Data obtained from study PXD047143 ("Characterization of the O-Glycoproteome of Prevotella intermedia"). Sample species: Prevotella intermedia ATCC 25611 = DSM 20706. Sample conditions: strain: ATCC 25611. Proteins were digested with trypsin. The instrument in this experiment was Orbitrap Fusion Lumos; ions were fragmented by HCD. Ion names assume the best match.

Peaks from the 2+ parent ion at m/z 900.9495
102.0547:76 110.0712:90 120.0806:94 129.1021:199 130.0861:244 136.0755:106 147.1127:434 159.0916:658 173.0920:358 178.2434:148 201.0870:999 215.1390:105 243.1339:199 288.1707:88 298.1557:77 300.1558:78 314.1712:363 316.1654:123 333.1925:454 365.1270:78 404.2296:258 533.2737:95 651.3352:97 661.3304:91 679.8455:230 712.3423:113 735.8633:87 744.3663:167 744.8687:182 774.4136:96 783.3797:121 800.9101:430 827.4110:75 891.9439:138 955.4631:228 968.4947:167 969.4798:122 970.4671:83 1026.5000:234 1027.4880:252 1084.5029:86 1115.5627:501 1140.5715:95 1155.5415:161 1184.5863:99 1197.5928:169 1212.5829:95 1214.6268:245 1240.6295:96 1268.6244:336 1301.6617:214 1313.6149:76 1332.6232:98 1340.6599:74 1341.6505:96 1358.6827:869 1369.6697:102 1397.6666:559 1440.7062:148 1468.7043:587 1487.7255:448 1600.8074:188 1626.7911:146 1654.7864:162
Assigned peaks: 147.1127 y1 +K, 333.1925 y2 +W, 404.2296 y3 +A, 533.2737 y4 +E, 661.3304 y6 +GA, 774.4136 y7 +L, 968.4947 y8 +H[Carbamidomethyl], 1115.5627 y9 +F, 1214.6268 y10 +V, 1301.6617 y11 +S, 651.3352 y11++, 1358.6827 y12 +G, 679.8455 y12++, 1487.7255 y13 +E, 744.3663 y13++, 1600.8074 y14 +L, 800.9101 y14++, 201.0870 b2 +AE, 314.1712 b3 +L, 1027.4880 b9, 1140.5715 b10 +L, 1197.5928 b11 +G, 1268.6244 b12 +A, 1397.6666 b13 +E, 1468.7043 b14 +A, 1654.7864 b15 +W, 129.1021 y1-H2O, 130.0861 y1-NH3, 316.1654 y2-NH3, 1341.6505 y12-NH3, 173.0920 a2, 1240.6295 a12, 1369.6697 a13, 1440.7062 a14, 1626.7911 a15, 891.9439 precursor-H2O++, 215.1390 EL-CO internal, 243.1339 EL internal, 300.1558 LEG internal, 102.0547 imm(E), 110.0712 imm(H), 120.0806 imm(F), 159.0916 imm(W), 744.8687 y13++ M+1
ID: AELEGSVFH[Carbamidomethyl]LGAEAWK 0.90
Chemical formula: C82H121N21O25
Calculated monoisotopic mass: 1799.8842 Da
Mass error: +0.1 ppm
Intensity explained: 84%
Backbone bonds with an ion: 14 of 15
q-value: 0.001
Protein's organism: Prevotella intermedia
Neutral mass: 1799.884 Da
Residues the ladder does not order: A1-E2